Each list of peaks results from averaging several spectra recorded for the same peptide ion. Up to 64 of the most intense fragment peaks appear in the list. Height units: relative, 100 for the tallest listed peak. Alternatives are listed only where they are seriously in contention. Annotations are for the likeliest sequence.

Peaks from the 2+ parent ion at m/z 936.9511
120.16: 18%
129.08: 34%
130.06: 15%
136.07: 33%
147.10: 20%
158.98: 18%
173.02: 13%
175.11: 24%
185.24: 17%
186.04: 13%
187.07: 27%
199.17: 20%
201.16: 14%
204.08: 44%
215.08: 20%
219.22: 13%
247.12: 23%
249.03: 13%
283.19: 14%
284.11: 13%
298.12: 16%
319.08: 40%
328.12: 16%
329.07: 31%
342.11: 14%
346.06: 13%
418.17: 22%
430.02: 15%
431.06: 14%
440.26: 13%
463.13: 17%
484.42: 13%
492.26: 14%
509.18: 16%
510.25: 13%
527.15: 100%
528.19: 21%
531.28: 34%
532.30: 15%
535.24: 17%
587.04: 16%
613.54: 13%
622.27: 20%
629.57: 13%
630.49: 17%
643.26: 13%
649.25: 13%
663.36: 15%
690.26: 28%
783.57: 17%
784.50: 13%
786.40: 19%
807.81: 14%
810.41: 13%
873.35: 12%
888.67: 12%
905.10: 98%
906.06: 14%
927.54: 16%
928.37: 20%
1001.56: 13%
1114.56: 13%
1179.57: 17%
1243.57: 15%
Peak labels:
* 120.16 = immonium F
* 129.08 = y1-18
* 136.07 = immonium Y
* 147.10 = y1
* 158.98 = immonium W
* 187.07 = y2-17
* 204.08 = y2
* 319.08 = y3
* 418.17 = y4
* 531.28 = y5
* 532.30 = y5 isotope
* 535.24 = b4
* 630.49 = y6
* 663.36 = b5
* 810.41 = b6
* 1243.57 = b10
Call: KGYWQFNM[Oxidation]GDVLVDGK, 99%
Modifications: oxidation on M8; Formula: C85H125N21O25S; Calculated mass: 1871.8876 Da

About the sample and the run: Origin (species): Zea mays. Ions fragmented via HCD. Expect fragment mass errors of up to 0.5 m/z.